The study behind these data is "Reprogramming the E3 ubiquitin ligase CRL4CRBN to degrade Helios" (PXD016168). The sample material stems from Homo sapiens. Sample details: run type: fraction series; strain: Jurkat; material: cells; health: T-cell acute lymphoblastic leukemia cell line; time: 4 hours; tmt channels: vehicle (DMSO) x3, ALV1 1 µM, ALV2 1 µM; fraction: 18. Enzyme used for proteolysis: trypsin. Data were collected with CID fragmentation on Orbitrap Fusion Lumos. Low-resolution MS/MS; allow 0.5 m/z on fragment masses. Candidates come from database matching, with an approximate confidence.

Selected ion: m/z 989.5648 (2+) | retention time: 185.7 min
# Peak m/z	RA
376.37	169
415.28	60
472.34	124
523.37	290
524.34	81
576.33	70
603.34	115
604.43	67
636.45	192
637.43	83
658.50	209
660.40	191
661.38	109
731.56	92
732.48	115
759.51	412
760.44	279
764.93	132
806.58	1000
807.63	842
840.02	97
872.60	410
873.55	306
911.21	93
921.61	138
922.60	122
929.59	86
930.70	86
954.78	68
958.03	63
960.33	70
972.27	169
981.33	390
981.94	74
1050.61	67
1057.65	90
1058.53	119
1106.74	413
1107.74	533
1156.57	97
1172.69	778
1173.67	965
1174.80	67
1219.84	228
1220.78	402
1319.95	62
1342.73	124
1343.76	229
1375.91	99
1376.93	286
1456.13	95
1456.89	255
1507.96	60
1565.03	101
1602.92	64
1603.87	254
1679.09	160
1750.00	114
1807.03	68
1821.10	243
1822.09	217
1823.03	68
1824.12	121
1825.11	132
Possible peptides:
1. (+229.16)-ANGMGVIGQDGLLFK(+229.16) (99%)
Formula: C83[13C]8H150N20[15N]2O24S
Calculated mass: 1977.1123 Da
Explained intensity: 41%
Cleavages seen: 12 of 14
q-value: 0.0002
Observed mass: 1977.115 Da
Stretches of unproven order: A1-N2, G11-L12
Peak assignments: 376.37 [y1]; 415.28 [b2]; 472.34 [b3]; 523.37 [y2]; 524.34 [y2 isotope]; 603.34 [b4]; 636.45 [y3]; 637.43 [y3 isotope]; 660.40 [b5]; 661.38 [b5 isotope]; 731.56 [y4-H2O or a6]; 732.48 [y4-NH3]; 759.51 [b6]; 806.58 [y5]; 872.60 [b7]; 921.61 [y6]; 929.59 [b8]; 1057.65 [b9]; 1106.74 [y8]; 1172.69 [b10]; 1219.84 [y9]; 1342.73 [b12]; 1375.91 [y11]; 1602.92 [b14]